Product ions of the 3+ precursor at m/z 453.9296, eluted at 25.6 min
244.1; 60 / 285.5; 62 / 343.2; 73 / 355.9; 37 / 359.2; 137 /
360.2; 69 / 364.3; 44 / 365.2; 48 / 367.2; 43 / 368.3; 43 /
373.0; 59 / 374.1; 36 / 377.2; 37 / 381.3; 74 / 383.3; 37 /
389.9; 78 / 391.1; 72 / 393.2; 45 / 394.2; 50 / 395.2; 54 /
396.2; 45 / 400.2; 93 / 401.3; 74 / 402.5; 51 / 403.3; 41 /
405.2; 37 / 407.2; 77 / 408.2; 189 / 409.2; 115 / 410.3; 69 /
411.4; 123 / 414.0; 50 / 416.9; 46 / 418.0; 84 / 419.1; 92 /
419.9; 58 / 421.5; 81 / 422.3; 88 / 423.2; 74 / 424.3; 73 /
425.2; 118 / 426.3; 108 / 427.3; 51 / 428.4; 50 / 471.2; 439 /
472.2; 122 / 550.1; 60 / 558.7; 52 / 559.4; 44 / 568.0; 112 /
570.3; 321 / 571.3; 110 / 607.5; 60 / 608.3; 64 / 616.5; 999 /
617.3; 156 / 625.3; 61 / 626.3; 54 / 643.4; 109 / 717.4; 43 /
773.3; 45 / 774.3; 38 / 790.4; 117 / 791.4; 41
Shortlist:
* KPAATSSFVARPK, 99%
Modified residues: none
Formula: C61H102N18O17
Precursor error: -0.0 ppm
Explained intensity: 46%
Backbone bonds with an ion: 7 of 12
Source protein: 60S ribosomal protein L7a (TCDM_01690, V5DPU1)
Residues: 66-78
Precursor neutral mass: 1358.767 Da
Explained peaks: 244.1 y2; 359.2 y6(2+); 400.2 y3; 411.4 y12(3+); 471.2 y4; 472.2 y4 13C; 568.0 y11(2+); 570.3 y5; 571.3 y5 13C; 616.5 y12(2+); 643.4 b7; 717.4 y6; 790.4 b8; 791.4 b8 13C

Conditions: organism=Trypanosoma cruzi Dm28c. Recorded for this sample: strain: Dm28c; treatment: pull-down bait TcSub2. Proteins were subjected to digestion with trypsin. Spectra from LTQ Orbitrap XL ETD. Fragment m/z values are accurate only to about 0.5.